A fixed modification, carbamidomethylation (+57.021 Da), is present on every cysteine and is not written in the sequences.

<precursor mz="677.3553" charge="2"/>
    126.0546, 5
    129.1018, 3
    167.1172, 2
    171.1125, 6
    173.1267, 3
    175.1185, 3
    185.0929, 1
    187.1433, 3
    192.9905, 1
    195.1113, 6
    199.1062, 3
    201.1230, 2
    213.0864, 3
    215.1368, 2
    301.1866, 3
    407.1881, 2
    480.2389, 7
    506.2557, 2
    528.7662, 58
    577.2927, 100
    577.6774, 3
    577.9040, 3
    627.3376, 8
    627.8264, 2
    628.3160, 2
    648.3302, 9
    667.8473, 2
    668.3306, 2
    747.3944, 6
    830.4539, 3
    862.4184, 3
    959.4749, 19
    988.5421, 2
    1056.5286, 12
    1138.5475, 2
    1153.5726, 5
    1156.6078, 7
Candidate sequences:
* VTPPPDVPSTSTR, almost certain
Elemental formula: C58H96N16O21 | Monoisotopic mass: 1352.6936 Da | Mass error: +1.8 ppm | Matched intensity: 84% | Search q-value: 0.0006 | Organism: Caenorhabditis elegans | Measured neutral mass: 1352.696 Da
Ion assignments: 167.1172 = internal-PP-CO | 171.1125 = internal-TP-CO | 173.1267 = a_2 | 175.1185 = y_1 | 185.0929 = internal-PS | 195.1113 = internal-PP | 199.1062 = internal-TP | 201.1230 = b_2 | 213.0864 = internal-PD | 407.1881 = internal-PPPD | 480.2389 = y_9²⁺ | 506.2557 = internal-PPPDV | 528.7662 = y_10²⁺ | 577.2927 = y_11²⁺ | 627.8264 = y_12²⁺ | 648.3302 = y_6 | 747.3944 = y_7 | 862.4184 = y_8 | 959.4749 = y_9 | 1056.5286 = y_10 | 1153.5726 = y_11

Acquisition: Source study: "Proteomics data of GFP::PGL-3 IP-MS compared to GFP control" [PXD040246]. Taxonomy: Caenorhabditis elegans. Experimental condition: material: embryos; treatment: heat stress (26 °C); extract: GFP-Trap immunoprecipitation. Digestion enzyme: trypsin. The measurements used Orbitrap Exploris 480 as the mass spectrometer and HCD for fragmentation.